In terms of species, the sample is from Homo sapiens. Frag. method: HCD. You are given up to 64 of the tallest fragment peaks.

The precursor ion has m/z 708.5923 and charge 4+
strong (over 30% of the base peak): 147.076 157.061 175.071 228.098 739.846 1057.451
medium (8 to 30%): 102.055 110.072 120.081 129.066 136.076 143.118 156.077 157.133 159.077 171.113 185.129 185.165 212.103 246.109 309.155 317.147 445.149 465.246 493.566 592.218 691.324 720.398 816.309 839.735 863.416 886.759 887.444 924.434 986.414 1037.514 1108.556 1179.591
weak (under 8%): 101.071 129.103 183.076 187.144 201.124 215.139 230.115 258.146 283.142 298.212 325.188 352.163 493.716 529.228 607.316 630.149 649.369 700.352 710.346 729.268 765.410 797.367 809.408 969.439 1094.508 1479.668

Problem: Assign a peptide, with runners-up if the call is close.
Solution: SSAALDVHIGSLSDPPNIAGLSHFC(+57.02)EH, almost certain, 99%

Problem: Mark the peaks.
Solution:
156.08	y(1)
445.15	y(3)
592.22	y(4)
816.31	y(6)
986.41	y(8)
493.72	y(8)++
1057.45	y(9)
529.23	y(9)++
691.32	y(12)++
739.85	y(13)++
493.57	y(13)+++
797.37	y(14)++
969.44	y(18)++
1094.51	y(20)++
175.07	b(2)
246.11	b(3)
317.15	b(4)
157.06	b(2)-H2O
228.10	b(3)-H2O
147.08	a(2)
101.07	internal AG-CO
129.07	internal AG
143.12	internal IG-CO
157.13	internal AL-CO
159.08	internal SA
171.11	internal IG
185.13	internal AL
201.12	internal SL
212.10	internal PN
230.12	internal SAA
258.15	internal IGS
309.16	internal PPN
325.19	internal PNI
352.16	internal DVH
465.25	internal LDVH
102.06	Imm-E
110.07	Imm-H
120.08	Imm-F

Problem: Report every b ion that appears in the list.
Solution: b2, b3 and b4.

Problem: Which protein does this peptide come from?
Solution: Insulin-degrading enzyme (IDE, P14735), residues 86 to 112.

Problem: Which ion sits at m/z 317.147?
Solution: The identity of the m/z 317.147 peak is b(4): the first 4 residues (SSAA), charge 1+.

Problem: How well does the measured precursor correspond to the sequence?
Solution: The deviation from the calculated m/z of 708.5909 is +2.0 ppm.